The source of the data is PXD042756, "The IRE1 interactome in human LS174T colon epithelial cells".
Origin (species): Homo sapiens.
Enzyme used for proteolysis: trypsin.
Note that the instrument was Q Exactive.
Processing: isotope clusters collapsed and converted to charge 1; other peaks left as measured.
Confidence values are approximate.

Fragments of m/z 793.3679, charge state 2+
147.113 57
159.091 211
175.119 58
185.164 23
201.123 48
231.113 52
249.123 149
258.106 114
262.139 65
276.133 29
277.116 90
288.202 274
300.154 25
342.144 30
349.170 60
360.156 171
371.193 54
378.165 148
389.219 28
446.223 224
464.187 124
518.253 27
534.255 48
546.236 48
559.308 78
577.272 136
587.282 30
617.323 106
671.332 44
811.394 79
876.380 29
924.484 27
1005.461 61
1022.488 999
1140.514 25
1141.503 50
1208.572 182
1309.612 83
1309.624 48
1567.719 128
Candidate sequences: {"EFTWPNHDLPSDK": "firm"}
Formula: C72H100N18O23
Share of listed intensity explained: 70%
Backbone bonds with an ion: 9 of 12
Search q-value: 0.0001
From protein: Unconventional myosin-Id (MYO1D, O94832)
Cleavage: one end was not made by the enzyme
Assigned peaks: {"y1": 147.113, "y2": 262.139, "y3": 349.170, "y4": 446.223, "y5": 559.308, "y7": 811.394, "y9": 1022.488, "y10": 1208.572, "y11": 1309.612, "b2": 277.116, "b3": 378.165, "b9": 1140.514, "y9-NH3": 1005.461, "b3-H2O": 360.156, "b4-H2O": 546.236, "a2": 249.123, "internal PNHD": 464.187, "internal PNHDL": 577.272, "imm. W": 159.091}